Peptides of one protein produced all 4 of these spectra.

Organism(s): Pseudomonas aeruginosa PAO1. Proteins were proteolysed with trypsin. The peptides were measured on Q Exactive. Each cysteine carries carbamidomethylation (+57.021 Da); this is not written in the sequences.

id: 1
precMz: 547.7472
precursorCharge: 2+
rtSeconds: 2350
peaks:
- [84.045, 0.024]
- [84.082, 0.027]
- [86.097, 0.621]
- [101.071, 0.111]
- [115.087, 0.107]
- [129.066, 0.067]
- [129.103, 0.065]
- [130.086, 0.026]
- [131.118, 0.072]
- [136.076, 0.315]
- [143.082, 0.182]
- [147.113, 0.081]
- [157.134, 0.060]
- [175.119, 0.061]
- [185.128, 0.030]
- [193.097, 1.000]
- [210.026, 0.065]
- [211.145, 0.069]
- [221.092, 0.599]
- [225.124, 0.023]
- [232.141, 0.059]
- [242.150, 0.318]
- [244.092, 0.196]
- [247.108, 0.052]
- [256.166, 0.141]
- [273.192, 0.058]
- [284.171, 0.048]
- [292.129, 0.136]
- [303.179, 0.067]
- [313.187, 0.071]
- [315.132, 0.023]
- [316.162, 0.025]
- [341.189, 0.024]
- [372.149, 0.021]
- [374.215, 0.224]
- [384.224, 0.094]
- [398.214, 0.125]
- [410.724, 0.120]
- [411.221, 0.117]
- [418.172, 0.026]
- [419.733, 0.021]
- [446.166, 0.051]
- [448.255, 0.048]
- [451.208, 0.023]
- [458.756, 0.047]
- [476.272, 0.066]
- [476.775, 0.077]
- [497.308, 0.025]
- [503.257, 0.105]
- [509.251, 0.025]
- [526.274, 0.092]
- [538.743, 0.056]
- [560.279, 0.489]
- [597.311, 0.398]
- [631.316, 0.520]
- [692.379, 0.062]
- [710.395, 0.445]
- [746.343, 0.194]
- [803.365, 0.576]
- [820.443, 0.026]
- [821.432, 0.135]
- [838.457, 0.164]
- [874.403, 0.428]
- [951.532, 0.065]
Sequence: GYAGDAGEAAGR [99%]
Ion assignments: immonium E-H2O (84.045); internal AG-CO (101.071); internal AG (129.066); immonium Y (136.076); y1 (175.119); a2 (193.097); b2 (221.092); y2 (232.141); internal AGD (244.092); b3 (292.129); y3 (303.179); internal AGDA (315.132); y7 2+ (316.162); y4 (374.215); b5-H2O (446.166); y5 (503.257); prec-H2O 2+ (538.743); y6 (560.279); y7 (631.316); y8 (746.343); y9 (803.365); y10 (874.403)
Likely interfering peptide: AALQLAQGGHK (2+, m/z 547.31): b2 (143.082); y1 (147.113); b3 (256.166); y2 (284.171); b4 (384.224); y4 (398.214); b5 (497.308); y5 (526.274); y6 (597.311); y7 (710.395); y8 (838.457); y9 (951.532)

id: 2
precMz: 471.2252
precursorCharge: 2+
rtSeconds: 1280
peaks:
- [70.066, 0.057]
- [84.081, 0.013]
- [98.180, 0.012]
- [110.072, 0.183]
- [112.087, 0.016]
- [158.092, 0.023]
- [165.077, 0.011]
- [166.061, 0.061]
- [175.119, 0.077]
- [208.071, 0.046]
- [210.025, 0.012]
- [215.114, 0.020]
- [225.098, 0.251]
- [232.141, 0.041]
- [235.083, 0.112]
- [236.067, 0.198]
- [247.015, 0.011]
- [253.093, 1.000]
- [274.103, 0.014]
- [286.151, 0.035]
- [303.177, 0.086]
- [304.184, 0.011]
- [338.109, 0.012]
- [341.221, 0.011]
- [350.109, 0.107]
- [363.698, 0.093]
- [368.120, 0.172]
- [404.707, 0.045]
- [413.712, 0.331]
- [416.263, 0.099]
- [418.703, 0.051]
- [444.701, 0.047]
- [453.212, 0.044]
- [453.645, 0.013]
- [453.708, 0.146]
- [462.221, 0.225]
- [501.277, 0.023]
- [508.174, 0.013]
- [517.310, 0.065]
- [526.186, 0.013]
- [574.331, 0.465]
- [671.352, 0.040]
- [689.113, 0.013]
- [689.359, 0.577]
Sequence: DHDGTLAGR [99%]
Ion assignments: immonium H (110.072); immonium R-NH3 (112.087); y1-NH3 (158.092); y1 (175.119); y2-NH3 (215.114); a2 (225.098); y2 (232.141); b2-H2O (235.083); b2 (253.093); internal DGT (274.103); y3-NH3 (286.151); y3 (303.177); b3-H2O (350.109); b3 (368.120); y8-H2O 2+ (404.707); y8 2+ (413.712); y4 (416.263); prec-H2O 2+ (462.221); b5-H2O (508.174); y5 (517.310); b5 (526.186); y6 (574.331); y7-H2O (671.352); y7 (689.359)

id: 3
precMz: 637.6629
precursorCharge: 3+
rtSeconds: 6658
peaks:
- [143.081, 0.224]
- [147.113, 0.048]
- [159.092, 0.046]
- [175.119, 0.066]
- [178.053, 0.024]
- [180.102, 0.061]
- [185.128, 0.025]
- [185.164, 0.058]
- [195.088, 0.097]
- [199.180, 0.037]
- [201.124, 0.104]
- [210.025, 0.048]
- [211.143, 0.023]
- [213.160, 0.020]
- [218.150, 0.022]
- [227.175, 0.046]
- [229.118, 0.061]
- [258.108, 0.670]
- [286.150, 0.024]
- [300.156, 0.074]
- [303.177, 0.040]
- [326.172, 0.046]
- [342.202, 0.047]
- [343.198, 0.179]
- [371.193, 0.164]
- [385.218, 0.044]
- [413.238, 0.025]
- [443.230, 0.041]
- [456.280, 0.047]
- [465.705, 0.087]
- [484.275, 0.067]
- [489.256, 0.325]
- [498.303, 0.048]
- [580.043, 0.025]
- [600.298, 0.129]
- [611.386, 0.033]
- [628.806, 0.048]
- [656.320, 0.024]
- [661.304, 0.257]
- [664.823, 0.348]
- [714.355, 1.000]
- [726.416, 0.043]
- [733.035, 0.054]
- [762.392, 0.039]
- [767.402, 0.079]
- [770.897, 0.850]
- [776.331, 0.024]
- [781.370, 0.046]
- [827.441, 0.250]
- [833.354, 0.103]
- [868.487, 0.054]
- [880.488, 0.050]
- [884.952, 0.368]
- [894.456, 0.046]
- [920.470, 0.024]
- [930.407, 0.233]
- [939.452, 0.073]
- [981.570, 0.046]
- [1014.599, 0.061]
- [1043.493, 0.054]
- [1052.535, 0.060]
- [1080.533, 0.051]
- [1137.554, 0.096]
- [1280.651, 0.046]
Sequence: AADLLVERLPGDGDWAGR [99%]
Ion assignments: b2 (143.081); immonium W (159.092); y1 (175.119); internal LV-CO (185.164); internal LL-CO (199.180); internal DL-CO (201.124); internal LP (211.143); internal LV (213.160); internal LL (227.175); internal DL (229.118); b3 (258.108); y3-NH3 (286.150); internal ADL (300.156); y3 (303.177); internal DLL (342.202); a4 (343.198); b4 (371.193); internal VER (385.218); internal ADLL (413.238); a5 (456.280); y9 2+ (465.705); b5 (484.275); y4 (489.256); internal LVER (498.303); y11 2+ (600.298); y6 (661.304); y12 2+ (664.823); y13 2+ (714.355); y14 2+ (770.897); y7 (776.331); y15 2+ (827.441); y8 (833.354); b8 (868.487); y16 2+ (884.952); y17 2+ (920.470); y9 (930.407); b9 (981.570); y10 (1043.493)

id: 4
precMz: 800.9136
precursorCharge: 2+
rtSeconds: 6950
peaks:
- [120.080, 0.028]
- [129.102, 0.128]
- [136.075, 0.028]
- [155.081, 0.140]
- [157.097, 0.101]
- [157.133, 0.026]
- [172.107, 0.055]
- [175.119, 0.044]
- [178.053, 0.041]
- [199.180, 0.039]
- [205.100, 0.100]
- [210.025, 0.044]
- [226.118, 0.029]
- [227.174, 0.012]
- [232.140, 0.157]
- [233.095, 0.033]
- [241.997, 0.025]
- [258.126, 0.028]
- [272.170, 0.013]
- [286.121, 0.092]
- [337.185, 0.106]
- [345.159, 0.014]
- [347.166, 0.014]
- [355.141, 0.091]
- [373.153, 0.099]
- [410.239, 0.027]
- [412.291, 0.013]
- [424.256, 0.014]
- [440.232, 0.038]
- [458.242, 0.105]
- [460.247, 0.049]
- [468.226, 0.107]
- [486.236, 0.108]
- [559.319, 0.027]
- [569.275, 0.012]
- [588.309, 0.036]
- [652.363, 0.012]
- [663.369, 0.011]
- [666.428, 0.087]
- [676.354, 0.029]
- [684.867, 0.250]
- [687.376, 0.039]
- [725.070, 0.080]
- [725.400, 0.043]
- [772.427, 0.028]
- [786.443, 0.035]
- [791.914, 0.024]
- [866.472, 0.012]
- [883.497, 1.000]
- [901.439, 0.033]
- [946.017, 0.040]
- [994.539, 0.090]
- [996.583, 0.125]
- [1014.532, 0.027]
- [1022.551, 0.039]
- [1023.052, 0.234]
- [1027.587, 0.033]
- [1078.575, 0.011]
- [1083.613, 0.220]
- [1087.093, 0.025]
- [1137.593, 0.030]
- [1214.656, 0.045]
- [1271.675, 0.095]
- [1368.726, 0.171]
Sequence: TMPGMSLPVQVLDGR [99%]
Ion assignments: internal PG (155.081); y1 (175.119); a2 (205.100); y2 (232.140); b2 (233.095); internal MPG (286.121); y3 (347.166); internal PGMS (373.153); internal PVQV (424.256); y4 (460.247); internal PGMSL (486.236); y5 (559.319); internal PVQVLD (652.363); y13-NH3 2+ (676.354); y13 2+ (684.867); y6 (687.376); y7 (786.443); y8-NH3 (866.472); y8 (883.497); y9 (996.583); y10 (1083.613); y11 (1214.656); y12 (1271.675); y13 (1368.726)

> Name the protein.
AMB antimetabolite synthetase AmbE (ambE, Q9I1H3).